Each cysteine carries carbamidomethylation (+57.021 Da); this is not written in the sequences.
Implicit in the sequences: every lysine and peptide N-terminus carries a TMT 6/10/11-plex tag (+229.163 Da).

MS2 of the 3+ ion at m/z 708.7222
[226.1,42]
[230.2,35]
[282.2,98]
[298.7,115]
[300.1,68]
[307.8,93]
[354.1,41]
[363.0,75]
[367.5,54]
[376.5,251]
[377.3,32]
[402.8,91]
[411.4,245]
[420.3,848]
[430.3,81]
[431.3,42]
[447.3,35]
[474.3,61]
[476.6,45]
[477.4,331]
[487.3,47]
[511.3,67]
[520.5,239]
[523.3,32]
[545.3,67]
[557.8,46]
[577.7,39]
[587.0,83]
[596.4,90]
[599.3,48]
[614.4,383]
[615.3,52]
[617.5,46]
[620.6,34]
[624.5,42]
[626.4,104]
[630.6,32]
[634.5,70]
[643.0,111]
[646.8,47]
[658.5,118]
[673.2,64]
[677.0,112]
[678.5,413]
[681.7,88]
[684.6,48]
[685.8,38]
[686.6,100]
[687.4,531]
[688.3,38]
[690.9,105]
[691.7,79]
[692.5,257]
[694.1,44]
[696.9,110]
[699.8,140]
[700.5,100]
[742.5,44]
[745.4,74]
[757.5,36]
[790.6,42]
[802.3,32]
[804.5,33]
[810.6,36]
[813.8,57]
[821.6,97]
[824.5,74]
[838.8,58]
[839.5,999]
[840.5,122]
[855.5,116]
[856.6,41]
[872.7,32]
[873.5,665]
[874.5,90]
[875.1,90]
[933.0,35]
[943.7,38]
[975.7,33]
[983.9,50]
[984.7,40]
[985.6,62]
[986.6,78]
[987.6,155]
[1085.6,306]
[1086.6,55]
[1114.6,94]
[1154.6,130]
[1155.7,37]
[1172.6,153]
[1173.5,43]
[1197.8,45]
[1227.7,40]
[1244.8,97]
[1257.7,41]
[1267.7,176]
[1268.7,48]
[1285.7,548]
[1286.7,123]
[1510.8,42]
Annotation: 307.8 (y3++), 376.5 (y1), 377.3 (y1 iso1), 420.3 (y5++), 477.4 (y2), 520.5 (y7++), 545.3 (b2), 587.0 (b8++), 596.4 (y3-H2O), 614.4 (y3), 615.3 (y3 iso1), 626.4 (y9++), 658.5 (b3), 690.9 (y10++), 742.5 (y4), 745.4 (b4), 790.6 (y12++), 821.6 (y5-H2O), 824.5 (b12++), 839.5 (y5), 840.5 (y5 iso1), 873.5 (b5), 874.5 (b5 iso1), 875.1 (b13++), 1085.6 (b7), 1086.6 (b7 iso1), 1154.6 (y8), 1155.7 (y8 iso1), 1172.6 (b8), 1173.5 (b8 iso1), 1267.7 (b9-H2O), 1285.7 (b9), 1286.7 (b9 iso1), 1510.8 (b11)
Shortlist:
1) WELSQPDSIPQHTK [99%]
PTMs: only the fixed ones
Molecular formula: C90[13C]8H152N22[15N]2O28
Calculated mass: 2123.1417 Da
Precursor mass error: +1.4 ppm
Cleavages seen: 12 of 13
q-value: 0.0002
Protein's organism: Homo sapiens
Residues whose order the peaks leave open: W1-E2

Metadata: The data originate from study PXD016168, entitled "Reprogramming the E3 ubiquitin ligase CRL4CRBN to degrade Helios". Source organism: Homo sapiens. Experimental condition: run type: fraction series; strain: Jurkat; material: cells; health: T-cell acute lymphoblastic leukemia cell line; time: 4 hours; tmt channels: vehicle (DMSO) x3, ALV1 1 µM, ALV2 1 µM; fraction: 22. Enzymatic digestion was performed using trypsin. Run on Orbitrap Fusion Lumos, fragmented with CID. Fragment tolerance: 0.5 m/z.